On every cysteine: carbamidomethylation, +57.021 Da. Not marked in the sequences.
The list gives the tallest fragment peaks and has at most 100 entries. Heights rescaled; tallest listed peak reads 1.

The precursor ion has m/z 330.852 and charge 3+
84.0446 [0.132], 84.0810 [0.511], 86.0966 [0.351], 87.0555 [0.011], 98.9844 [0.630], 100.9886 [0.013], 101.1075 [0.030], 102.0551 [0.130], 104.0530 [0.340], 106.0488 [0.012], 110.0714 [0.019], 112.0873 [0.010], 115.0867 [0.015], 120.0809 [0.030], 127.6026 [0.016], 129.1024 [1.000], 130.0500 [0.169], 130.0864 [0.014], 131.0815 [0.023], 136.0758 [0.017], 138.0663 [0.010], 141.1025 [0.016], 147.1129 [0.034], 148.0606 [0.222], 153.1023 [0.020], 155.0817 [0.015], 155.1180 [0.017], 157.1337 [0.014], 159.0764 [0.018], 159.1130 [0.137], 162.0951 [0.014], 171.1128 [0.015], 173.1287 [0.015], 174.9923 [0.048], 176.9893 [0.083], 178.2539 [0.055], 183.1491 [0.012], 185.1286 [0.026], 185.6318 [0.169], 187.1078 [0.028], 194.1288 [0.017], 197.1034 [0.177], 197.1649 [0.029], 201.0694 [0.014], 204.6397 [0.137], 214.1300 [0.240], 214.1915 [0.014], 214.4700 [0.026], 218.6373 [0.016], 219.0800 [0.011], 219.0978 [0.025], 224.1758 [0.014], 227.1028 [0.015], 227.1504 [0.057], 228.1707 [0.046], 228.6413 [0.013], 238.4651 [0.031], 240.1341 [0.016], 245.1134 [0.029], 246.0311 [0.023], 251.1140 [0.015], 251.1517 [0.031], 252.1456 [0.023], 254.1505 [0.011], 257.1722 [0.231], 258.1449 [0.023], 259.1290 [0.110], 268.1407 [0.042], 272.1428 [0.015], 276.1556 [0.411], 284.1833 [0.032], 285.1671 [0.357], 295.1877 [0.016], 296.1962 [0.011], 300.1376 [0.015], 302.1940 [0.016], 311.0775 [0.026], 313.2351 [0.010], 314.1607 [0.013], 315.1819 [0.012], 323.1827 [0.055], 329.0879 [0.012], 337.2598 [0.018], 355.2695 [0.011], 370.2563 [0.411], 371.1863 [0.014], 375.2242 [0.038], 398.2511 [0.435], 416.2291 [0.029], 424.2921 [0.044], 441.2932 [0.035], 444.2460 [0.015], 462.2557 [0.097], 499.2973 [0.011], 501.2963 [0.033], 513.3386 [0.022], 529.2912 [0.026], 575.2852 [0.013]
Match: GRALMSVKE
Confidence: very strong, 99%
Molecular formula: C41H75N13O13S
Calculated monoisotopic mass: 989.5328 Da
Bond coverage: 7 of 8
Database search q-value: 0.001
From protein: Probable ATP-dependent RNA helicase DDX41 (DDX41, Q9UJV9)
Protein positions: 123-131
Taxon: Homo sapiens
Precursor neutral mass: 989.534 Da
Peak assignments: 148.0606 [y1], 276.1556 [y2], 375.2242 [y3], 462.2557 [y4], 214.1300 [b2], 285.1671 [b3], 398.2511 [b4], 529.2912 [b5], 130.0500 [y1-H2O], 258.1449 [y2-H2O], 259.1290 [y2-NH3], 444.2460 [y4-H2O], 575.2852 [y5-H2O], 197.1034 [b2-NH3], 268.1407 [b3-NH3], 257.1722 [a3], 370.2563 [a4], 501.2963 [a5], 157.1337 [int AL-CO], 159.1130 [int SV-CO], 185.1286 [int AL], 187.1078 [int SV], 201.0694 [int MS-H2O], 219.0800 [int MS], 228.1707 [int VK], 84.0446 [imm. E-H2O], 84.0810 [imm. K-NH3], 86.0966 [imm. L/I], 101.1075 [imm. K], 102.0551 [imm. E], 104.0530 [imm. M], 112.0873 [imm. R-NH3]

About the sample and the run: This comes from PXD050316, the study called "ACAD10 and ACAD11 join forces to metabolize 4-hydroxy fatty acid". The sample was prepared from Homo sapiens. The study examines how ACAD10 and ACAD11 metabolize 4-hydroxy fatty acids and how ACAD10 is internally cleaved during maturation. This dataset contains proteomic analysis of HA-tagged ACAD10 pulled down from HepG2 cells, used to map the internal cleavage site of ACAD10 by searching with trypsin or GluC (semi-specific) digestion settings. HA/SBP-tagged ACAD10 affinity-purified from HepG2 lysate with anti-HA or streptavidin beads; S-Trap digestion with trypsin/LysC; nano-LC reversed-phase C18 gradient; Orbitrap Fusion Lumos DDA with HCD, Orbitrap MS1/MS2; Proteome Discoverer Sequest search. Conditions of this sample: material: cell lysate affinity pull-down; extract: anti-HA pull-down. enzyme=Glu-C. Mass spectrometer Orbitrap Fusion Lumos, fragmentation HCD.